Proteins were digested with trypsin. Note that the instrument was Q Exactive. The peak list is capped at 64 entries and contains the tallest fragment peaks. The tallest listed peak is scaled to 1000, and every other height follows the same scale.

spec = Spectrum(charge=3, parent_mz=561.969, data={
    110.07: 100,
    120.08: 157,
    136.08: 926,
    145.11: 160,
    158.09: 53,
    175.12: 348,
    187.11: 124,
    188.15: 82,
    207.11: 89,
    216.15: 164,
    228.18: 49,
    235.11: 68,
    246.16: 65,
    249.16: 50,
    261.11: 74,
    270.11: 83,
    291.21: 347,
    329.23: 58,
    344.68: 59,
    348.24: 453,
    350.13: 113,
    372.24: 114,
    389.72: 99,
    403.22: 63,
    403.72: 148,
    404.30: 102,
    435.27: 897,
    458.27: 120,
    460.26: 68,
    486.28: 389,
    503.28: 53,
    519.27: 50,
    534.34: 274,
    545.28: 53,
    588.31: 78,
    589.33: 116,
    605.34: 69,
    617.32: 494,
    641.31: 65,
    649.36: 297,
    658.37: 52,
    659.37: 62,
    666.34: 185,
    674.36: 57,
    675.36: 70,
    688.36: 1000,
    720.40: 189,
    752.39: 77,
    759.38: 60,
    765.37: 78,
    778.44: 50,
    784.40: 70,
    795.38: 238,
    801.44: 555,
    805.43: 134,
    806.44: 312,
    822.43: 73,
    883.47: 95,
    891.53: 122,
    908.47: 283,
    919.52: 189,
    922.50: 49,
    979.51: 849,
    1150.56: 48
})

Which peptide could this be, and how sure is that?
[iTRAQ4plex]-VQNMALYADVSGK[iTRAQ4plex] (very strong, 99%)

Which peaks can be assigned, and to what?
136.08 = Y immonium, 145.11 = tag ion, 187.11 = int. VS, 207.11 = int. YA-CO, 235.11 = int. YA, 291.21 = y1, 348.24 = y2, 350.13 = int. YAD, 372.24 = b2, 435.27 = y3, 486.28 = b3, 534.34 = y4, 589.33 = a4, 617.32 = b4, 649.36 = y5, 688.36 = b5, 720.40 = y6, 801.44 = b6, 883.47 = y7, 1150.56 = b9

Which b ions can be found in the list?
b2, b3, b4, b5, b6 and b9.